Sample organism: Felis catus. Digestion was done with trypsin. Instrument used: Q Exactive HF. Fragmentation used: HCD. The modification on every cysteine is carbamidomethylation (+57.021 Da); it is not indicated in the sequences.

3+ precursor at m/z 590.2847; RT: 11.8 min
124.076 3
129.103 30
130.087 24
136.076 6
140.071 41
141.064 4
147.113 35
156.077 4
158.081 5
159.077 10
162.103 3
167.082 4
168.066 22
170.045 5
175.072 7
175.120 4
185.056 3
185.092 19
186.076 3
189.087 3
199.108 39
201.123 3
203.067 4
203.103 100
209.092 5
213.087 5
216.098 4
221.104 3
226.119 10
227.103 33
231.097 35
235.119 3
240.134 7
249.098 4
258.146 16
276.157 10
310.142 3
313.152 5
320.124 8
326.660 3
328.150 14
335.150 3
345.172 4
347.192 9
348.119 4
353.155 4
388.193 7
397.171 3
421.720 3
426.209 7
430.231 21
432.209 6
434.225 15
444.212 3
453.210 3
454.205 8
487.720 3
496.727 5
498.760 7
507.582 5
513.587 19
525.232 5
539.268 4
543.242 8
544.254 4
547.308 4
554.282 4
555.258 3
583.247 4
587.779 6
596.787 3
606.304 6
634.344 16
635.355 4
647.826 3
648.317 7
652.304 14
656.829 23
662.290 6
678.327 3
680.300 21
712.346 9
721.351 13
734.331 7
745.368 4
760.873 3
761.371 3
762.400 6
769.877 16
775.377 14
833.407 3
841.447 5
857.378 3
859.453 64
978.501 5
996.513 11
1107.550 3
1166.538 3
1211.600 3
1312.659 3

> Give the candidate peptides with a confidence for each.
TEPETSQHPQSLSAEK
Conf.: 99%
Alternative assignments: none in contention

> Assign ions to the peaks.
mz,ion
129.103,y1-H2O
130.087,y1-NH3
147.113,y1
159.077,int. SA
189.087,int. TS
199.108,int. EP-CO
201.123,int. SL
203.103,a2
209.092,int. EP-H2O
213.087,b2-H2O
216.098,int. SQ
226.119,int. PQ
227.103,int. EP
231.097,b2
235.119,int. HP
258.146,y2-H2O
276.157,y2
310.142,b3-H2O
313.152,int. PQS
328.150,b3
347.192,y3
353.155,int. SQH
421.720,y8-NH3(2+)
430.231,y8(2+)
434.225,y4
454.205,int. TSQH
498.760,y9(2+)
513.587,y14(3+)
543.242,int. PETSQ
547.308,y5
606.304,y11(2+)
634.344,y6
647.826,y12-H2O(2+)
648.317,y12-NH3(2+)
656.829,y12(2+)
680.300,int. PETSQH
712.346,y13-H2O(2+)
721.351,y13(2+)
745.368,y7-NH3
760.873,y14-H2O(2+)
761.371,y14-NH3(2+)
762.400,y7
769.877,y14(2+)
841.447,y8-H2O
859.453,y8
978.501,y9-H2O
996.513,y9
1107.550,y10-NH3
1211.600,y11
1312.659,y12